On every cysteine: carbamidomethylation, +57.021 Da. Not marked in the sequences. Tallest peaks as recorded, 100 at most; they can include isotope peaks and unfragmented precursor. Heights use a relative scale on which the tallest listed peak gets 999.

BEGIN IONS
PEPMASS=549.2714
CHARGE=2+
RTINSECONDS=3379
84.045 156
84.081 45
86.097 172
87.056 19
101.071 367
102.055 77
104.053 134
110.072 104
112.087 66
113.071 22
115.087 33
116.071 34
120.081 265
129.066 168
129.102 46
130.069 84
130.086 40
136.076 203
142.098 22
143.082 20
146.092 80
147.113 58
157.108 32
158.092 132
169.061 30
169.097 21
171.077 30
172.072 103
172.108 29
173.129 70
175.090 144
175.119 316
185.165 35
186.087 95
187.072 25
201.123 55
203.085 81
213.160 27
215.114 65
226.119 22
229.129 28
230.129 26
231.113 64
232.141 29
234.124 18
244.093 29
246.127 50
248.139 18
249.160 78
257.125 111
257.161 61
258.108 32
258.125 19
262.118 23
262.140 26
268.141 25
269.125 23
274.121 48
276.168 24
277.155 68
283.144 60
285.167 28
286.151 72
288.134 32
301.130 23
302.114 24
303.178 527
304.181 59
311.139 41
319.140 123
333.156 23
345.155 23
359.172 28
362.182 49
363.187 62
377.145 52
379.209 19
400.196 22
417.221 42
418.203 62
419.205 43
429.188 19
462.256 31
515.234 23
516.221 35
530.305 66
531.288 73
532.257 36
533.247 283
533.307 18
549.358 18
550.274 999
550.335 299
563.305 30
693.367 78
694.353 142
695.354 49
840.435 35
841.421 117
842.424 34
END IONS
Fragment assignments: 147.113 y1 +K, 262.140 y2 +D, 363.187 y3 +T, 462.256 y4 +V, 563.305 y5 +T, 203.085 b2 +MA, 274.121 b3 +A, 129.102 y1-H2O, 130.086 y1-NH3, 175.090 a2, 246.127 a3, 84.081 immonium K-NH3, 87.056 immonium N, 104.053 immonium M, 120.081 immonium F
Top hit: MAANFTVTDK
Confidence: 90%
Modified residues: none | Theoretical neutral mass: 1096.5223 Da | Precursor error: +5.4 ppm | Matched intensity: 13% | Backbone bonds with an ion: 7 of 9 | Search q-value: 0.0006 | Taxon: Staphylococcus aureus | Neutral mass: 1096.528 Da | Termini: one end was not made by the enzyme | Order not shown by the fragments: M1-A2, N4-F5

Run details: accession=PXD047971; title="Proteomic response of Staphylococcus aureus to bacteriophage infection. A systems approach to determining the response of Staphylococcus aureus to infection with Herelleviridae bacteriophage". Origin (species): Staphylococcus aureus. The sample: strain: SA191REV (sequence type 239); material: cells; medium: LB. Proteolytic enzyme: trypsin. The instrument in this experiment was Q Exactive HF.